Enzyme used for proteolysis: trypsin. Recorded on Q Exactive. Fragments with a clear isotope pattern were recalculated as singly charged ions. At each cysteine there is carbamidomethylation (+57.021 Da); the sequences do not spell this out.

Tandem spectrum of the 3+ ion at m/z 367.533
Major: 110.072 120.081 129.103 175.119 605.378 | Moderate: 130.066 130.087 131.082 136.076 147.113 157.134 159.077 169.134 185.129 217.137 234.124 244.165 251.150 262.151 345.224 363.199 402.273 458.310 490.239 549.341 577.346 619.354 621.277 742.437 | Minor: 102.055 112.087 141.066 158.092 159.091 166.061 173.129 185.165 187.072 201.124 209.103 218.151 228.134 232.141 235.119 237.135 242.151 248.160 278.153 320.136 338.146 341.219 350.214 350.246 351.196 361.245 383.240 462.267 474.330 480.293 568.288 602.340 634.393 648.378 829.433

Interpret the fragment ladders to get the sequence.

From precursor m/z 367.533 and charge 3+, the neutral mass comes to 1099.577 Da.

The y ladder begins at 19.018 (water plus a proton) and is read from the C-terminus:
y1 175.119: +156.101 = R
y2 232.141: +57.022 = G
y3 345.224: +113.083 = L/I
y4 458.310: +113.086 = L/I
y5 605.378: +147.068 = F
y6 742.437: +137.059 = H
Going from the last y ion to the whole peptide (MH+): 358.15 = a gap of unknown composition

That gives [358.15 Da]HFLLGR; these steps do not settle the rest. Each L may be isoleucine.

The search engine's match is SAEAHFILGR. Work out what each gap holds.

358.15 Da is SAEA, whose residues add up to 358.149.
Total: 1099.577 Da calculated, 1099.577 Da from the precursor.

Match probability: 99%
Explained peaks: 120.081: imm(F), 605.378: y5, 175.119: y1, 110.072: imm(H), 131.082: a2, 159.077: b2, 742.437: y6, 458.310: y4, 345.224: y3, 320.136: internal-EAH-H2O, 158.092: y1-NH3, 232.141: y2, 102.055: imm(E), 338.146: internal-EAH, 141.066: b2-H2O, 112.087: imm(R-NH3)